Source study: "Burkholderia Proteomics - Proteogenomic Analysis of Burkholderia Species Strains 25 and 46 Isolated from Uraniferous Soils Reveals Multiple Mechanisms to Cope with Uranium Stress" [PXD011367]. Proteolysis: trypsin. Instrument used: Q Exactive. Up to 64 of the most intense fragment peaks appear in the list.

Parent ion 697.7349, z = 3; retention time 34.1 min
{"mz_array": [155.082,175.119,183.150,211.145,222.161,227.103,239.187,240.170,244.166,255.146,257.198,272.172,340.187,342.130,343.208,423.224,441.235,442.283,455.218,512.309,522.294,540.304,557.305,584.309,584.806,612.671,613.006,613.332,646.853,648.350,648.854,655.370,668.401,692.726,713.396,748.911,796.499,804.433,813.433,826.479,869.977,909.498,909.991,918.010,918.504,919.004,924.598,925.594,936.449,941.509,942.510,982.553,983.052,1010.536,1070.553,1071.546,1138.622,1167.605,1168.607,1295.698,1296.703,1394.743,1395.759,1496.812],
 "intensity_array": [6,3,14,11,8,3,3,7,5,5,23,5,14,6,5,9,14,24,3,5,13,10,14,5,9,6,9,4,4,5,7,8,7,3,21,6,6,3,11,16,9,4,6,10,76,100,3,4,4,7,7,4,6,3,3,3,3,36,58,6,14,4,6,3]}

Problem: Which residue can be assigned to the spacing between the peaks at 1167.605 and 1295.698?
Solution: A gap of 128.093 fits lysine (K), residue mass 128.095.

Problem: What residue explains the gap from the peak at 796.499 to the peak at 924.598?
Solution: The gap amounts to 128.099; the matching residue is lysine (K) at residue mass 128.095.

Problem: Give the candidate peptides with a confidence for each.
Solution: KKPLETVKPEDLGVDVAPR
Conf.: 99%

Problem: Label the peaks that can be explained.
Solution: y1+ at 175.119; b2-H2O+ at 239.187; b2-NH3+ at 240.170; y2-NH3+ at 255.146; b2+ at 257.198; y2+ at 272.172; int PLE at 340.187; int PED at 342.130; y3+ at 343.208; int PLET at 441.235; y4+ at 442.283; int PEDL at 455.218; int PLETV at 540.304; y5+ at 557.305; y11++ at 584.309; y12++ at 648.350; y12++ isotope at 648.854; int PLETVK at 668.401; y7+ at 713.396; b7+ at 796.499; y8+ at 826.479; y17-NH3++ at 909.498; y17++ at 918.010; b8+ at 924.598; y9+ at 941.509; y9+ isotope at 942.510; y10+ at 1070.553; y11+ at 1167.605; y12+ at 1295.698

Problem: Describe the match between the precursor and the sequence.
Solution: The theoretical value, m/z 697.7318, yields a relative error of +4.5 ppm.